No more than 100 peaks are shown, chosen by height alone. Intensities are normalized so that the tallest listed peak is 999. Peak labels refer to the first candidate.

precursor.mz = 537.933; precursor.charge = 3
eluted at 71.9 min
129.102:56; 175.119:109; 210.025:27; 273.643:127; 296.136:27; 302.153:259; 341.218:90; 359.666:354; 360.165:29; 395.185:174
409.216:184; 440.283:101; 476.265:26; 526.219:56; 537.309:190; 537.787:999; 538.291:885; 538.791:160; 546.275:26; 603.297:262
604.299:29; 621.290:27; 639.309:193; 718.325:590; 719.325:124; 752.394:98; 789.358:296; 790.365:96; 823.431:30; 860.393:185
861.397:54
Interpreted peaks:
| m/z | ion |
|---|---|
| 175.119 | y1 +R |
| 409.216 | y3 +YA |
| 546.275 | y4 +H |
| 273.643 | y4(2+) |
| 603.297 | y5 +G |
| 302.153 | y5(2+) |
| 718.325 | y6 +N(+0.98) |
| 359.666 | y6(2+) |
| 789.358 | y7 +A |
| 395.185 | y7(2+) |
| 860.393 | y8 +A |
| 296.136 | b3 +GTH |
| 526.219 | b5 +TE |
| 639.309 | b6 +L |
| 752.394 | b7 +L |
| 823.431 | b8 +A |
| 621.290 | b6-H2O |
| 360.165 | y6(2+) isotope |
| 604.299 | y5 isotope |
| 719.325 | y6 isotope |
| 790.365 | y7 isotope |
| 861.397 | y8 isotope |
Ranked matches: {"GTHTELLAAN(+0.98)GHYAR": 0.99}
Calculated mass: 1610.7801 Da | Share of listed intensity explained: 57% | Cleavages seen: 10 of 14 | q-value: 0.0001 | Organism: Pseudomonas putida | Measured neutral mass: 1610.777 Da | Order taken from the database: G1-H3, T4-E5, Y13-A14

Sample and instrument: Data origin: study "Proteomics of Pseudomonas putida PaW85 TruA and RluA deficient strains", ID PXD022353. Material from Pseudomonas putida KT2440 was analysed. Sample details: strain: PaW85 (KT2440 isogenic); material: whole cells; genotype: truA deletion; medium: M9 glucose + casamino acids; time: mid-log phase. Enzyme used for proteolysis: trypsin. Spectra from LTQ Orbitrap XL.